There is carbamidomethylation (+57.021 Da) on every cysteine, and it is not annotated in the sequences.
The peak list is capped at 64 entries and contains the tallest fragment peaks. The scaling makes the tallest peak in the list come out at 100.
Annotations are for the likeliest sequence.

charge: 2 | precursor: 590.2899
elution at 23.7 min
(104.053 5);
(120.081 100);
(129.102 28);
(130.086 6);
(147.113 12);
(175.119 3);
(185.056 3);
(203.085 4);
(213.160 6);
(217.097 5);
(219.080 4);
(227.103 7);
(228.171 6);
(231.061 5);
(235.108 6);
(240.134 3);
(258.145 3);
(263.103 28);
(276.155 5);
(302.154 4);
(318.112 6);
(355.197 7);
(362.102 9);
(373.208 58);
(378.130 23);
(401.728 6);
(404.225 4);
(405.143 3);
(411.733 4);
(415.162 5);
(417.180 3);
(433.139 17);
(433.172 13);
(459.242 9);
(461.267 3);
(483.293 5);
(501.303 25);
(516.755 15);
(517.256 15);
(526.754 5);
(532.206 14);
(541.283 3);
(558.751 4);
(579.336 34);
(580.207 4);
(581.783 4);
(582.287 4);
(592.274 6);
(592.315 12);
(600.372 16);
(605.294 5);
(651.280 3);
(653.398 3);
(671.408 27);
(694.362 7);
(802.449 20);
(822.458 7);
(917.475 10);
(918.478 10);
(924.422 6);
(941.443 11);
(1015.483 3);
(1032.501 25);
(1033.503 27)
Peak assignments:
immonium M	104.053
immonium F	120.081
y1-H2O	129.102
y1-NH3	130.086
y1	147.113
int MA	203.085
int PE	227.103
int VK	228.171
int N(deam)D	231.061
a2	235.108
y2-H2O	258.145
b2	263.103
y2	276.155
int MAV	302.154
int DMA	318.112
y3-H2O	355.197
int N(deam)DM	362.102
y3	373.208
b3	378.130
y7^2+	401.728
int DMAV	417.180
int N(deam)DMA	433.139
y8^2+	459.242
y4-H2O	483.293
y4	501.303
y9^2+	516.755
y9^2+ isotope	517.256
b5	580.207
y5	600.372
y6-H2O	653.398
y6	671.408
y7	802.449
y8	917.475
y8 isotope	918.478
y9-NH3	1015.483
y9	1032.501
y9 isotope	1033.503
Rank 1: FN(deam)DMAVKPEK (99%)
Mods: deamidation on N2
Chemical formula: C52H82N12O17S
Calculated mass: 1178.5642 Da
Mass error: +0.9 ppm
Bond coverage: 9 of 9
Stretches of unproven order: none

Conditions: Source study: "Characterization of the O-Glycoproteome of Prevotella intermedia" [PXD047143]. The sample material stems from Prevotella intermedia ATCC 25611 = DSM 20706. The sample: strain: ATCC 25611. Digest: trypsin. Which instrument? Orbitrap Fusion Lumos.